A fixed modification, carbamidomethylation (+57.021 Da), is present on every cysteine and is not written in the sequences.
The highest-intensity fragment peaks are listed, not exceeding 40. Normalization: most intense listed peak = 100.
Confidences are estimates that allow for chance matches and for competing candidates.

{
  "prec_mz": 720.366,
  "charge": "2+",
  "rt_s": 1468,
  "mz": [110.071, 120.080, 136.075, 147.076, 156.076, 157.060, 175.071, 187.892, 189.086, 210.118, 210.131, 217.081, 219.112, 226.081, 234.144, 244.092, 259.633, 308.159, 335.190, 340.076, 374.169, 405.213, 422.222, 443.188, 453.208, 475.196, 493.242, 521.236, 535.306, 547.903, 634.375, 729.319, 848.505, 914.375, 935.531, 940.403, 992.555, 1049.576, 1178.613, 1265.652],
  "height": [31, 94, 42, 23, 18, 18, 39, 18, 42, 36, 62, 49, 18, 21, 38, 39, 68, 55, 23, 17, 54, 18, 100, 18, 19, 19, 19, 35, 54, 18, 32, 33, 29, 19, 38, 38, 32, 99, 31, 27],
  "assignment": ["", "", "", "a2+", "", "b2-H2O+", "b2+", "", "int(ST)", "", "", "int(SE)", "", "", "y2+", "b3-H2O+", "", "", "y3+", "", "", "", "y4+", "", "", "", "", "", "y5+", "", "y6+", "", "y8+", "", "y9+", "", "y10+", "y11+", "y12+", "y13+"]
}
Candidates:
- SSSEGGSTIVISTSK 99%
PTMs: none; Formula: C58H102N16O26; Calculated mass: 1438.7151 Da; Cleavages seen: 11 of 14; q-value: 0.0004; Protein match: Grainyhead-like protein 2 homolog isoform X1 (LOC116297570, A0A6P8IAD2); Location: 19-33; Residues the ladder does not order: T8-I9, S14-K15

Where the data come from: The material is from Actinia fragacea. Sample details: extract: SDT buffer protein extract, trypsin digest. The proteins had been digested by trypsin. Measured on Q Exactive HF.